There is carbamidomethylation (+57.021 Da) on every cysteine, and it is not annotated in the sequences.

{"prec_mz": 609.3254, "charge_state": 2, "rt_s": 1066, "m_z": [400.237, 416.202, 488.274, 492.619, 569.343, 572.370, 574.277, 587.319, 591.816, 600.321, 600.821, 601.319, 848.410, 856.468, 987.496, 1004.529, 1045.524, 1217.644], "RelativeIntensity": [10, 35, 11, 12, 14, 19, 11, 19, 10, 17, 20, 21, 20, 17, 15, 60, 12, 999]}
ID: NVMAETAGIRR (fairly confident)
Modified residues: none
Mass error: +1.3 ppm
Bond coverage: 3 of 10
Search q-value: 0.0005
Protein: Inositol-1-monophosphatase (BruAb1_1696, Q57BG9)
Protein's organism: Brucella abortus
Measured neutral mass: 1216.636 Da
Stretches of unproven order: N1-V2, M3-A4, E5-T6, A7-R11
Peak labels: y5 (572.370), y9 (1004.529), b4 (416.202), y8-NH3 (856.468), y9-NH3 (987.496), p-H2O++ (600.321), p-NH3++ (600.821), p (1217.644), p-NH3++ iso1 (601.319)

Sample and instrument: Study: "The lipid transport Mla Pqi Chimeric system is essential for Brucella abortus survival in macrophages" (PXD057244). The sample was taken from Brucella abortus. Sample details: material: cell lysate; extract: Strep-tag affinity pull-down of MpcA (MagStrep XT beads). The sample was digested using trypsin. The spectra were recorded on timsTOF Pro.